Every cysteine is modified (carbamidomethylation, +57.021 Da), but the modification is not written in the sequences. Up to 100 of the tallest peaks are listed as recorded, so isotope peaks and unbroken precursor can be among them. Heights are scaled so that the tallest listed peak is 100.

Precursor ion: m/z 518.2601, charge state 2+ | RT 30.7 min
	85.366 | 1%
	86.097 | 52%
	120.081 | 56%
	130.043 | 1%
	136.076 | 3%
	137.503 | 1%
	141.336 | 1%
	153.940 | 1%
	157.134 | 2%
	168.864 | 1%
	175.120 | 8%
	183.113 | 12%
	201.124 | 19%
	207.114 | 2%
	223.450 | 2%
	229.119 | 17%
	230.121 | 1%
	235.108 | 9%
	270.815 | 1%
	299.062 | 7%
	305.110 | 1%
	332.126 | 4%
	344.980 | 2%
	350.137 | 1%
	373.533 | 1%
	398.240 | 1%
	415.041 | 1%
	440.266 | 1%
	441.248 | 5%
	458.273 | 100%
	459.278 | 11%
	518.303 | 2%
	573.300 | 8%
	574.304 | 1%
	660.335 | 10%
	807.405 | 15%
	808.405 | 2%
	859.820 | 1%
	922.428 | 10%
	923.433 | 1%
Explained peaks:
* 175.120 = y1 +R
* 458.273 = y4 +PSV
* 573.300 = y5 +D
* 660.335 = y6 +S
* 807.405 = y7 +F
* 922.428 = y8 +D
* 229.119 = b2 +LD
* 440.266 = y4-H2O
* 441.248 = y4-NH3
* 201.124 = a2
* 207.114 = int. FS-CO
* 235.108 = int. FS
* 332.126 = int. DFS-H2O
* 350.137 = int. DFS
* 86.097 = imm L/I
* 120.081 = imm F
* 230.121 = b2 iso1
* 459.278 = y4 iso1
* 574.304 = y5 iso1
* 808.405 = y7 iso1
* 923.433 = y8 iso1
Call: LDFSDPSVR, firm, 99%
Mods: none; Elemental formula: C45H70N12O16; Calculated mass: 1034.5033 Da; Error: +2.3 ppm; Matched intensity: 88%; Bond coverage: 6 of 8; Protein: Carnitine O-acetyltransferase, mitochondrial (SMACR_01845, A0A8S9A5W8); Organism: Sordaria macrospora; Neutral mass: 1034.506 Da; Order not shown by the fragments: P6-V8

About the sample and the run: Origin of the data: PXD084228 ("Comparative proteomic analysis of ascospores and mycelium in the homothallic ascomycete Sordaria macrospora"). Biological source: Sordaria macrospora. Mycelium (liquid SWG, 4 days) or ascospores (solid SWG, 9-12 days) ground in liquid nitrogen, lysed; 12% SDS-PAGE lanes cut into 6 slices, in-gel digestion, C18 STAGE tips; nanoLC C18 on Q Exactive HF, data-dependent top-10 HCD. Conditions of this sample: genotype: wild type; medium: SWG medium. Proteins were cut into peptides with trypsin. The mass spectrometer used was Q Exactive HF, with HCD as the fragmentation method.